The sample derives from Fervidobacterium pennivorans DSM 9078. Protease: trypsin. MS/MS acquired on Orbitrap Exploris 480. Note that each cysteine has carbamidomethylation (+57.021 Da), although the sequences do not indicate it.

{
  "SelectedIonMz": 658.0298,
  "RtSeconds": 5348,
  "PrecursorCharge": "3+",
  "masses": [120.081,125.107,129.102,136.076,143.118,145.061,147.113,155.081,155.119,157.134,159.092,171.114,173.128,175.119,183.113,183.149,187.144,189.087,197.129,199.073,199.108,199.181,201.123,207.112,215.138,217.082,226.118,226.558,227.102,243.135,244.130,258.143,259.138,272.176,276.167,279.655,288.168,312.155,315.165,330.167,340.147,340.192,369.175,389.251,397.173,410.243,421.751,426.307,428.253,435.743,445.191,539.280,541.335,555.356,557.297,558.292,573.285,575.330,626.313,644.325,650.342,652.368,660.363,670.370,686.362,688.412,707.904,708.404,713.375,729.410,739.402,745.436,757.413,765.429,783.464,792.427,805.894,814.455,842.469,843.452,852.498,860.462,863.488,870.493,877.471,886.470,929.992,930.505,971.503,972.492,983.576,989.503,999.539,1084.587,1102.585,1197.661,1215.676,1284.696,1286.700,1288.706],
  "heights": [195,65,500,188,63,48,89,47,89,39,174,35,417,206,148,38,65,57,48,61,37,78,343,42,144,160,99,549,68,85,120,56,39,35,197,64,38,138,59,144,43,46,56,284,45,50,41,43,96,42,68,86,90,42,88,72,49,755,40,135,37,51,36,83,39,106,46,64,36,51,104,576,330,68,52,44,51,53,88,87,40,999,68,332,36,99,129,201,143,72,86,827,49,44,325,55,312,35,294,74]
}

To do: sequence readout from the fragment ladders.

The neutral mass calculated from the precursor m/z 658.0298 and charge 3+ is 1971.068 Da.

The y ions, taken from the C-terminus, build up from water plus a proton (19.018):
y1 175.119: +156.101 = R
y2 276.167: +101.048 = T
y3 389.251: +113.084 = L/I
y4 575.330: +186.079 = W
y5 688.412: +113.082 = L/I
y6 745.436: +57.024 = G
y7 860.462: +115.026 = a gap consistent with D
y8 989.503: +129.041 = E
y9 1102.585: +113.082 = L/I
y10 1215.676: +113.091 = L/I
y11 1286.700: +71.024 = A
Whole peptide (MH+) minus the last y ion: 685.37 = a stretch that the mass alone does not identify

b series, N-terminal residue first, counted from a proton (1.007):
b2 201.123: +200.116 = a gap that may be L/I + S, or T + V (this step gives no order)
b3 330.167: +129.044 = E
b 686.362: +356.195 = a stretch that the mass alone does not identify
b 757.413: +71.051 = A
b 870.493: +113.080 = L/I
b 983.576: +113.083 = L/I

Putting the steps together: [200.116 Da]E[356.195 Da]ALLE[115.026 Da]GLWLTR. This is not a full sequence. Leu and Ile weigh the same, so both are written L.

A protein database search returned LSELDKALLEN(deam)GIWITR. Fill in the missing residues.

LS weighs 200.116, for the gap of 200.116.
LDK weighs 356.206, for the gap of 356.195.
N(deam) weighs 115.027, for the gap of 115.026.
Peptide mass: 1971.068 Da (calculated).

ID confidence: high, 99%
What each peak is: y1 175.119 | y2 276.167 | y3 389.251 | y4 575.330 | y4^2+ 288.168 | y5 688.412 | y6 745.436 | y7 860.462 | y8 989.503 | y9 1102.585 | y10 1215.676 | y11 1286.700 | y12^2+ 707.904 | y13^2+ 765.429 | y15^2+ 886.470 | y16^2+ 929.992 | b2 201.123 | b3 330.167 | b6 686.362 | b7 757.413 | b8 870.493 | b8^2+ 435.743 | b9 983.576 | b14^2+ 792.427 | y2-NH3 259.138 | y4-NH3^2+ 279.655 | y8-H2O 971.503 | y8-NH3 972.492 | y9-H2O 1084.587 | y10-H2O 1197.661 | y15-H2O^2+ 877.471 | b2-H2O 183.113 | b3-H2O 312.155 | b7-H2O 739.402 | a2 173.128 | a7 729.410 | GI-CO internal 143.118 | GI internal 171.114 | IT-CO internal 187.144 | SE-CO internal 189.087 | IT-H2O internal 197.129 | SE-H2O internal 199.073 | IT internal 215.138 | SE internal 217.082 | EL internal 243.135 | DK internal 244.130 | DKA internal 315.165 | KALL internal 426.307 | LDKA internal 428.253 | SELD internal 445.191 | immonium W 159.092 | y12^2+ iso1 708.404